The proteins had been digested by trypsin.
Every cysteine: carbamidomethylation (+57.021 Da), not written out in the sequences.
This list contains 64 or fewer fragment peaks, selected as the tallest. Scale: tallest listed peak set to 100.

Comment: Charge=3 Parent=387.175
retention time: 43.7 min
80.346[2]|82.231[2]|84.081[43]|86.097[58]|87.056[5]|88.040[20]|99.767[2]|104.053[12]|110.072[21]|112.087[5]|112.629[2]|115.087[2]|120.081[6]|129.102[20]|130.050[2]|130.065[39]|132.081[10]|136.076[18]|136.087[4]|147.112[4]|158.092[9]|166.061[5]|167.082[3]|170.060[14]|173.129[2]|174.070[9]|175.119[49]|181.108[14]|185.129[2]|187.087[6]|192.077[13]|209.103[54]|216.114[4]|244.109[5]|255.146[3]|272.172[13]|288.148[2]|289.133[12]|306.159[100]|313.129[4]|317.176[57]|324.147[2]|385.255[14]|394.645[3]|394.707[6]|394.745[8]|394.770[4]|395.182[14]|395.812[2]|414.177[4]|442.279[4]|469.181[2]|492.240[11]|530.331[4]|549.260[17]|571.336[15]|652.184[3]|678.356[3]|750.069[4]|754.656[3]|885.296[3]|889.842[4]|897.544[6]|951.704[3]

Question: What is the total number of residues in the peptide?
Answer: 9 residues in total.

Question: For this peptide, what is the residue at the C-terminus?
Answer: R, that is, arginine.

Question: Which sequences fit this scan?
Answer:
#1 AHWTDGWMR (confidence 99%)

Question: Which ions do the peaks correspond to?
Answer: 88.040 imm D | 104.053 imm M | 110.072 imm H | 112.087 imm R-NH3 | 158.092 y1-NH3+ | 175.119 y1+ | 181.108 a2+ | 209.103 b2+ | 288.148 y2-H2O+ | 289.133 y2-NH3+ | 306.159 y2+ | 395.182 b3+ | 492.240 y3+ | 549.260 y4+

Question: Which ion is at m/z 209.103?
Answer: m/z: 209.103 | Ion: b2+ | Description: the first 2 residues (AH), charge 1+

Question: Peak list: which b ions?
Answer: b2 and b3.

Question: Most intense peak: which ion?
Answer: mz=306.159; ion=y2+; description=the last 2 residues (MR), charge 1+